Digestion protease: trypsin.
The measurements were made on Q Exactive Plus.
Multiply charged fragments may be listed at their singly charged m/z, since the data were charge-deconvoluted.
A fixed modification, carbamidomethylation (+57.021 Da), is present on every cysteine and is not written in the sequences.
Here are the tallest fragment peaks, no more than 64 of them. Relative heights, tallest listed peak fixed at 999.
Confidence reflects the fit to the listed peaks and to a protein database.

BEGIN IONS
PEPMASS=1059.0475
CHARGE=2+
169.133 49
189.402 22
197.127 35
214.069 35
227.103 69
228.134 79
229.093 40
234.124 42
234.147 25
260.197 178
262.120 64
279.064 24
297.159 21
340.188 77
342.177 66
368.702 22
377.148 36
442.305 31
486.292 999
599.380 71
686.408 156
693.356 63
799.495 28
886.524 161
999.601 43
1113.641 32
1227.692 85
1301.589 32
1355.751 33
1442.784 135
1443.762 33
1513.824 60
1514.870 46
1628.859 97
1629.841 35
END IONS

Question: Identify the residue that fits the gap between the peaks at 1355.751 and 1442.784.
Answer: The separation is 87.033, consistent with serine (S) at residue mass 87.032.

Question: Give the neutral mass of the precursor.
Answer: 2116.080 Da, found by subtracting 1.00728 from the m/z and multiplying the difference by 2.

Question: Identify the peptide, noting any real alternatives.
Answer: INNFDASQNNISISIPELK
Estimated confidence: 99%

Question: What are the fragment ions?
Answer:
y4 486.29
y2 260.20
y8 886.52
y6 686.41
y13 1442.78
y15 1628.86
y11 1227.69
b2 228.13
int IPE 340.19
y5 599.38
int PE 227.10
b3 342.18
int NF 262.12
y14 1513.82
y9 999.60
int NF-CO 234.12
int NN 229.09
int NFD 377.15
y12 1355.75
y10 1113.64
y7 799.50

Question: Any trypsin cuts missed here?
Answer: Missed sites: 0.

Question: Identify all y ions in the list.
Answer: y2, y4, y5, y6, y7, y8, y9, y10, y11, y12, y13, y14 and y15.